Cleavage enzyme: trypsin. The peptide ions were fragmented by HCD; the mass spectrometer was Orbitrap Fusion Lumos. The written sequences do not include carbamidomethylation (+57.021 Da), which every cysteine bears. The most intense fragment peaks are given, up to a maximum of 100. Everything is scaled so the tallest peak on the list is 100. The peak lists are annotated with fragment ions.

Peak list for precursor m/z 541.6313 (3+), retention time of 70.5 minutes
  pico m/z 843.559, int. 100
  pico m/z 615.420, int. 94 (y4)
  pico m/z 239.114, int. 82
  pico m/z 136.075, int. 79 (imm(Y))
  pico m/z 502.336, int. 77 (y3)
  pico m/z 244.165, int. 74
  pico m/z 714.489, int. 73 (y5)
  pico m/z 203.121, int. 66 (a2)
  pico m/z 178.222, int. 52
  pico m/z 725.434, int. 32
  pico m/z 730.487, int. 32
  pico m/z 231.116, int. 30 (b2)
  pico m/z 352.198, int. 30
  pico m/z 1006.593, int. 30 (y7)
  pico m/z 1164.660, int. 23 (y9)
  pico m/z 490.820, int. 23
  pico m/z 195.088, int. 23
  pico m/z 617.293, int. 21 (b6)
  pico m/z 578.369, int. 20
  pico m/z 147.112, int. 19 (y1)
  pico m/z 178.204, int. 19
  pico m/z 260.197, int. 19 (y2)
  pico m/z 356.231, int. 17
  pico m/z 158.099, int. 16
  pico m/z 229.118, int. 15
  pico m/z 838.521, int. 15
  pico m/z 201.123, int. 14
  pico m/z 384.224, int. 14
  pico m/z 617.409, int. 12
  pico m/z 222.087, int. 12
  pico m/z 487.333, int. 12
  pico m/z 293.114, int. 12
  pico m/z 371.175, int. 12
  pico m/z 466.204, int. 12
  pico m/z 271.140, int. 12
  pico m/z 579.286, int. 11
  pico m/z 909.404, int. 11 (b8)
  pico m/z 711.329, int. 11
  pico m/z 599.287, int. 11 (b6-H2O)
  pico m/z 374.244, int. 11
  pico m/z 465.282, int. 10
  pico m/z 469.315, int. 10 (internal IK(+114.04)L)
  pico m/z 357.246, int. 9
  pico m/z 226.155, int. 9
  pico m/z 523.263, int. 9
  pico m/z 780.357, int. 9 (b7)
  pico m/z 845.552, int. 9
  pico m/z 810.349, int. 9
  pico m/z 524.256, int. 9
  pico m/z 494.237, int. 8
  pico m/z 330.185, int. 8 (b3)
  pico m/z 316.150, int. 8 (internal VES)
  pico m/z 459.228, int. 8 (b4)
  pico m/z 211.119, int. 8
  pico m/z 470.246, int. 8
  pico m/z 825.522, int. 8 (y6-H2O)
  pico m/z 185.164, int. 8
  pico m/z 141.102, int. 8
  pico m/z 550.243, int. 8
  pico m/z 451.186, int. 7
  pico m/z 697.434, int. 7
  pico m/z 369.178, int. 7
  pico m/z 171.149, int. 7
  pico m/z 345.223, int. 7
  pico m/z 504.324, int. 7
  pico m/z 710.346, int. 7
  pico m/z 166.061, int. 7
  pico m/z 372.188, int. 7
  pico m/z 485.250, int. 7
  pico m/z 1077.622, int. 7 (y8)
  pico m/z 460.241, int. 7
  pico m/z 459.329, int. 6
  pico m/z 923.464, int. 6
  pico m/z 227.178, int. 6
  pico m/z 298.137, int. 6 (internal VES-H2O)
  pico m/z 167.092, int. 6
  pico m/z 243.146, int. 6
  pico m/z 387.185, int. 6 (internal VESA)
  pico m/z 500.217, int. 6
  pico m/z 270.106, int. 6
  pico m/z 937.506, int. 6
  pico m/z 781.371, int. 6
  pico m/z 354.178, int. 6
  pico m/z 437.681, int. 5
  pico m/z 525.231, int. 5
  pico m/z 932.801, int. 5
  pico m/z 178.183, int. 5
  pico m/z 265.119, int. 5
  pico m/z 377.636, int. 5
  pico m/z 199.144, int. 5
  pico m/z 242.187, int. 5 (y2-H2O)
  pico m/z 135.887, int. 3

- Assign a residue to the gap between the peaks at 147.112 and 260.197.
  gap=113.085; residue=leucine or isoleucine (L/I); residue mass=113.084

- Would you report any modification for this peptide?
  Affirmative: a diglycine remnant of ubiquitin on K11.

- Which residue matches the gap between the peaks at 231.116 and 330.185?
  The separation is 99.069, consistent with valine (V) at residue mass 99.068.

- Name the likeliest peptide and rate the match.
  MVVESAYEVIK(+114.04)LK (confidence 99%)

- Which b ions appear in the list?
  b2, b3, b4, b6, b7 and b8.

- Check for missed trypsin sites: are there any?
  No missed cleavages.

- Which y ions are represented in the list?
  y1, y2, y3, y4, y5, y7, y8 and y9.